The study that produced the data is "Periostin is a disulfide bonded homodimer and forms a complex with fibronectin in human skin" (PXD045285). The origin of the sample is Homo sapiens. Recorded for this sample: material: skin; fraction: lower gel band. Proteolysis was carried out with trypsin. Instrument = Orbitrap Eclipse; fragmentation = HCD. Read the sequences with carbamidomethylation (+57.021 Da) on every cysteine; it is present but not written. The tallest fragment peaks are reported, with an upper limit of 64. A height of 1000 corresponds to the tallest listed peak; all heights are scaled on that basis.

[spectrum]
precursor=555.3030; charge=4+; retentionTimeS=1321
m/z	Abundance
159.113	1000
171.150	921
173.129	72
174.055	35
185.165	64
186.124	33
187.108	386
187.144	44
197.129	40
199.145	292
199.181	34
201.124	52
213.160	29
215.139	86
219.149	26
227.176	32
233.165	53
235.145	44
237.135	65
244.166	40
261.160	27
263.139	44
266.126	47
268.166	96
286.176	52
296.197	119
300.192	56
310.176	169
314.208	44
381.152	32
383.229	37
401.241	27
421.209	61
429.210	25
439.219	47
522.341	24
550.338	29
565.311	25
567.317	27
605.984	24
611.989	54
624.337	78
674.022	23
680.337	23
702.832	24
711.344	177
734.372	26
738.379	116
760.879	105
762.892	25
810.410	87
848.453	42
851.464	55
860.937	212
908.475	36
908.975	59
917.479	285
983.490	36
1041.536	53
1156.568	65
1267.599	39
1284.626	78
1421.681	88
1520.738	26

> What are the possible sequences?
VVSVLTVVHQDW[+3.9949]LNGKEYK
Certainty: 90%

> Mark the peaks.
310.176 y2 | 439.219 y3 | 567.317 y4 | 624.337 y5 | 738.379 y6 | 851.464 y7 | 1041.536 y8 | 1156.568 y9 | 1284.626 y10 | 1421.681 y11 | 711.344 y11++ | 1520.738 y12 | 760.879 y12++ | 810.410 y13++ | 860.937 y14++ | 917.479 y15++ | 611.989 y15+++ | 674.022 y17+++ | 199.145 b2 | 286.176 b3 | 421.209 y3-H2O | 1267.599 y10-NH3 | 702.832 y11-NH3++ | 908.475 y15-H2O++ | 908.975 y15-NH3++ | 268.166 b3-H2O | 171.150 a2 | 159.113 int. VS-CO | 173.129 int. TV-CO | 185.165 int. VL-CO | 186.124 int. GK | 187.108 int. VS | 187.144 int. LT-CO | 197.129 int. LT-H2O | 201.124 int. TV | 213.160 int. VL | 215.139 int. LT | 237.135 int. VH | 266.126 int. HQ | 296.197 int. VLT-H2O | 300.192 int. SVL | 314.208 int. VLT | 381.152 int. HQD | 401.241 int. SVLT | 429.210 int. NGKE

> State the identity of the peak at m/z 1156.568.
That peak, m/z 1156.568, is y9: the last 9 residues (DWLNGKEYK), charge 1+.

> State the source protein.
Immunoglobulin heavy constant gamma 2 (IGHG2, P01859), residues 181 to 199.

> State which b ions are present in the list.
b2 and b3.